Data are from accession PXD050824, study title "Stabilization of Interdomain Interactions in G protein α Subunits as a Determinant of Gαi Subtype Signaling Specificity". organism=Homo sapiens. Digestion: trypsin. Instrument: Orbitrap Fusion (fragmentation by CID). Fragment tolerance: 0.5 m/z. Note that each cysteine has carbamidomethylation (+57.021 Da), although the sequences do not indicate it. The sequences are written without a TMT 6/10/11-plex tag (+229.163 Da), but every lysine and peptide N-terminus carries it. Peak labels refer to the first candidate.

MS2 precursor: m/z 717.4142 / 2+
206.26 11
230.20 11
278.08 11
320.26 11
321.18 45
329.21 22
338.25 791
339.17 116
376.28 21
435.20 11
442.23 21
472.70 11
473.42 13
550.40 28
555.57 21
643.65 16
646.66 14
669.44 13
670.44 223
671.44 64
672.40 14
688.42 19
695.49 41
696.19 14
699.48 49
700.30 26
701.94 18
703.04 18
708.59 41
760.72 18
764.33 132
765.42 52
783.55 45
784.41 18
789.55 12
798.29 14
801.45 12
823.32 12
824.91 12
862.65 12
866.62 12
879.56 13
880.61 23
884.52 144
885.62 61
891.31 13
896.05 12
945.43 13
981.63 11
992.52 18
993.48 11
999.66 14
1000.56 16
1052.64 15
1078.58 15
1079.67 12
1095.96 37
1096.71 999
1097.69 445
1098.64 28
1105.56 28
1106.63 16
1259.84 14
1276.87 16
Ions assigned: {"338.25": "y2", "550.40": "y4", "764.33": "y6", "1105.56": "y9", "329.21": "b1", "442.23": "b2", "555.57": "b3", "670.44": "b4", "783.55": "b5", "884.52": "b6", "1096.71": "b8", "321.18": "y2-NH3", "708.59": "prec-H2O++", "671.44": "b4 13C", "784.41": "b5 13C", "885.62": "b6 13C", "1097.69": "b8 13C", "1106.63": "y9 13C"}
Likeliest peptide: VILDLTPN(deam)YR
How sure: 0.99
Not ruled out: nothing close
Modified residues: deamidation on N8
Molecular formula: C63[13C]4H109N14[15N]O19
Theoretical neutral mass: 1432.8129 Da
Error: +0.7 ppm
Bond coverage: 7 of 9
Source protein: Amino acid transporter heavy chain SLC3A2 (SLC3A2, P08195)
Organism: Homo sapiens
Observed mass: 1432.814 Da